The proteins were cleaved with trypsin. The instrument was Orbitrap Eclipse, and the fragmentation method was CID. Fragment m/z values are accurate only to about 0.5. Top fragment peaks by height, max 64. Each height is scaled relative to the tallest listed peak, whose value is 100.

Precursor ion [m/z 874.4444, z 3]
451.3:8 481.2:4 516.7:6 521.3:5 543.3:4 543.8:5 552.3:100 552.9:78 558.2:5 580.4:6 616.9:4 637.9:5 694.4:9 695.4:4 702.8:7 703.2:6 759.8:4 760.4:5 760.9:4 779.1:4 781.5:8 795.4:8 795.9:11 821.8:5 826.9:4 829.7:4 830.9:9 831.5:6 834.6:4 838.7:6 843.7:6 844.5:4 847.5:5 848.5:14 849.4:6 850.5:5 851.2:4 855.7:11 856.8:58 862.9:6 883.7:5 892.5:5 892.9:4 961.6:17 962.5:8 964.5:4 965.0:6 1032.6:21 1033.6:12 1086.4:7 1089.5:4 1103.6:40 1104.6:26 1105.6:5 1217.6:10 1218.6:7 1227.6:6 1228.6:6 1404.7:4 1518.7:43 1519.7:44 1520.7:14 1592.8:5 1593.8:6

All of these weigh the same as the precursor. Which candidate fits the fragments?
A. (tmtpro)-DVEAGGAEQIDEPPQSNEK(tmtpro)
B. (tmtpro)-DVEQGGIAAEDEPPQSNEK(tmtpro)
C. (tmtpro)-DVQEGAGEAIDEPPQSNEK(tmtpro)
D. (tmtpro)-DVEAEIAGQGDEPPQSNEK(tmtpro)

D, (tmtpro)-DVEAEIAGQGDEPPQSNEK(tmtpro). A count of matched b and y ions gives 10 for A, 8 for B, 10 for C and 17 for D.

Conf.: 99%
Peak labels: 451.3 = y1, 552.3 = y7(2+), 580.4 = y2, 616.9 = y8(2+), 637.9 = b10(2+), 694.4 = y3, 702.8 = y10(2+), 781.5 = y4, 795.4 = y12(2+), 830.9 = y13(2+), 848.5 = b5, 849.4 = b5 isotope, 856.8 = b14(2+), 892.5 = y5-NH3, 961.6 = b6, 962.5 = b6 isotope, 964.5 = b16(2+), 1032.6 = b7, 1033.6 = b7 isotope, 1089.5 = b8, 1103.6 = y7, 1104.6 = y7 isotope, 1217.6 = b9, 1218.6 = b9 isotope, 1404.7 = y10, 1518.7 = b12, 1519.7 = b12 isotope